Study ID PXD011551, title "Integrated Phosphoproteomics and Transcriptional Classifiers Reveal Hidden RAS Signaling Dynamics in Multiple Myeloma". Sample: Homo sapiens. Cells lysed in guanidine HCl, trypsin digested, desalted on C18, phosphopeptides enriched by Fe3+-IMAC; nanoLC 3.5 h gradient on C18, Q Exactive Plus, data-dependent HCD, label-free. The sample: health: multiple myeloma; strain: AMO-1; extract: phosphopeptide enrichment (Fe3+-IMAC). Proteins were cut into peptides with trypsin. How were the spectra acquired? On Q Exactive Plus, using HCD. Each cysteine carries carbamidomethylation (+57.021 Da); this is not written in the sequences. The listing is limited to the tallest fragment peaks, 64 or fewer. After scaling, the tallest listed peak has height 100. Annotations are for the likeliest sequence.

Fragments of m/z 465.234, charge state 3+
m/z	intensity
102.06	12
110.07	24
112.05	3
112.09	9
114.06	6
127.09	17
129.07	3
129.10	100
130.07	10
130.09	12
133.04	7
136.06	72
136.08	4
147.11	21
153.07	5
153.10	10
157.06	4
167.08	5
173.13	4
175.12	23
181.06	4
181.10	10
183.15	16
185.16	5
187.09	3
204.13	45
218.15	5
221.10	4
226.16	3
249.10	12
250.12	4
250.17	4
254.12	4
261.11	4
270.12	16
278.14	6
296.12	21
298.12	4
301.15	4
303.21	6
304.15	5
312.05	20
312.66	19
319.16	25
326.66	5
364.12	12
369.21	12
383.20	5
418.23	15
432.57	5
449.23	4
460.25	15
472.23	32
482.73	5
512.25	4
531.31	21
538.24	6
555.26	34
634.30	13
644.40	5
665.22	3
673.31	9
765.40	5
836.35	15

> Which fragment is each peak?
y1 +K = 147.11, y2 +G = 204.13, y3 +D = 319.16, y4 +V = 418.23, y5 +L = 531.31, y6 +I = 644.40, b4 = 472.23, y1-H2O = 129.10, y1-NH3 = 130.09, y3-H2O = 301.15, b2-NH3 = 254.12, b5-H3PO4 = 555.26, b5-H3PO4++ = 278.14, b6-H3PO4++ = 326.66, b7-H3PO4 = 765.40, b7-H3PO4++ = 383.20, imm. R-NH3 = 112.09

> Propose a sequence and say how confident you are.
NRSNT(+79.97)PILVDGK
Probability correct: 99%

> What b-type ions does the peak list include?
b4.

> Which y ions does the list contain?
y1, y2, y3, y4, y5 and y6.